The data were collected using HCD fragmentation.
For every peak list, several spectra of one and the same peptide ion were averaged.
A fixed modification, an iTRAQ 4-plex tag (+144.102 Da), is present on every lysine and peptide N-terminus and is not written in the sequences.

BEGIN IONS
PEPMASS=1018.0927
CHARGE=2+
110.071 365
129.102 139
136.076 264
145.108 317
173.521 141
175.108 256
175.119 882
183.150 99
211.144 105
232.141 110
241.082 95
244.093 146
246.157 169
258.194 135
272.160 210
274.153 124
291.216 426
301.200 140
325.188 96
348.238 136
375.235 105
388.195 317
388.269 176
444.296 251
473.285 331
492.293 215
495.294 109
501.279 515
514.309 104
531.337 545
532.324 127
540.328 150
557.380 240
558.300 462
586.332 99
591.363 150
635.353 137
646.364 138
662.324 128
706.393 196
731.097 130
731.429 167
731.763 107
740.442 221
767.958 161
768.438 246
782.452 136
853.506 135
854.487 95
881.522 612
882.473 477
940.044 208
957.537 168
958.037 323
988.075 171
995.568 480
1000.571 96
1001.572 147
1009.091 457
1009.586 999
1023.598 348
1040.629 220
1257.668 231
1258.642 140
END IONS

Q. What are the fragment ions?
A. 1009.586 (precursor-NH3^2), 175.119 (y1), 881.522 (y17^2), 531.337 (y4), 501.279 (b4), 995.568 (b9), 882.473 (b8), 558.300 (b5), 1009.091 (precursor-H2O^2), 1023.598 (y9-NH3), 473.285 (a4), 145.108 (whole tag), 388.195 (b3), 768.438 (b7), 740.442 (a7), 1040.629 (y9), 246.157 (a1), 767.958 (y14^2), 646.364 (y5), 274.153 (b1), 211.144 (int. PL), 514.309 (y4-NH3), 183.150 (int. PL-CO), 325.188 (int. PLN), 854.487 (a8)

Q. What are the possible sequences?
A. EGGLGPLNIPLLADVTRR
Probability: 0.99
Runners-up: none

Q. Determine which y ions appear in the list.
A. y1, y4, y5, y9, y14 and y17.

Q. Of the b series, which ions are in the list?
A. b1, b3, b4, b5, b7, b8 and b9.

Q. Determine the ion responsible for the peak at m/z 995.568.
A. m/z 995.568 corresponds to b9, i.e. the first 9 residues (EGGLGPLNI), charge 1+.